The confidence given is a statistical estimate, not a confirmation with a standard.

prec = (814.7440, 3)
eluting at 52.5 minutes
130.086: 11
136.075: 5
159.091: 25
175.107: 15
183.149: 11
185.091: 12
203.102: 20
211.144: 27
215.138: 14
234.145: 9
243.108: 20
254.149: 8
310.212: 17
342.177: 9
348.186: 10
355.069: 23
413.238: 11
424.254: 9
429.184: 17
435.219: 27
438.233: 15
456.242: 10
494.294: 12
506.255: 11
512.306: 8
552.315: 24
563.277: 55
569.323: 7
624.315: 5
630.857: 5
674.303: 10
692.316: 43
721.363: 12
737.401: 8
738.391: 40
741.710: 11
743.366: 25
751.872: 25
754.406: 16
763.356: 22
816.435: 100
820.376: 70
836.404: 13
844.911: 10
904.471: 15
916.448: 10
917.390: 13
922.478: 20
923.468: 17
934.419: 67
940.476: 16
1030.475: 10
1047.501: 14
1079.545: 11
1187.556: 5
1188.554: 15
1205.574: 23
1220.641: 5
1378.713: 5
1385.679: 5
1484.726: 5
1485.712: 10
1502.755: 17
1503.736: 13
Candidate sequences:
* TTPLVNQWPSLGTLNGAEGASNSK	99%
Chemical formula: C105H168N30O37; Explained intensity: 78%; Bond coverage: 16 of 23; Source protein: RUN domain-containing protein 3A (RUNDC3A, Q59EK9); Residues: 337-360; Order taken from the database: P3-L4, N6-Q7, P9-L11, G12-T13, S23-K24
Assignments: 820.376: y9+ | 934.419: y10+ | 563.277: y6+ | 692.316: y7+ | 738.391: internal-PLVNQW | 435.219: y4+ | 211.144: internal-PL | 159.091: imm(W) | 743.366: y16-NH3++ | 751.872: y16++ | 552.315: internal-PLVNQ | 1205.574: y13+ | 763.356: y8+ | 203.102: b2+ | 922.478: b8-H2O+ | 243.108: internal-NQ | 923.468: b8-NH3+ | 429.184: internal-NQW | 310.212: internal-PLV | 1502.755: y16+ | 940.476: b8+ | 754.406: b7+ | 175.107: a2+ | 1188.554: y13-NH3+ | 1047.501: y11+ | 215.138: internal-TL | 836.404: y17-NH3++ | 917.390: y10-NH3+ | 494.294: b5-H2O+ | 185.091: b2-H2O+ | 506.255: y5+ | 413.238: b4+ | 183.149: internal-PL-CO | 130.086: y1-NH3+ | 674.303: y7-H2O+ | 1030.475: y11-NH3+ | 456.242: internal-PSLGT | 348.186: y3+ | 844.911: y17++ | 1485.712: y16-NH3+ | 342.177: internal-VNQ | 424.254: internal-PLVN | 234.145: y2+ | 512.306: b5+ | 569.323: internal-PSLGTL | 1484.726: y16-H2O+ | 1187.556: y13-H2O+

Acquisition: Species: Homo sapiens. Fragmentation type: HCD.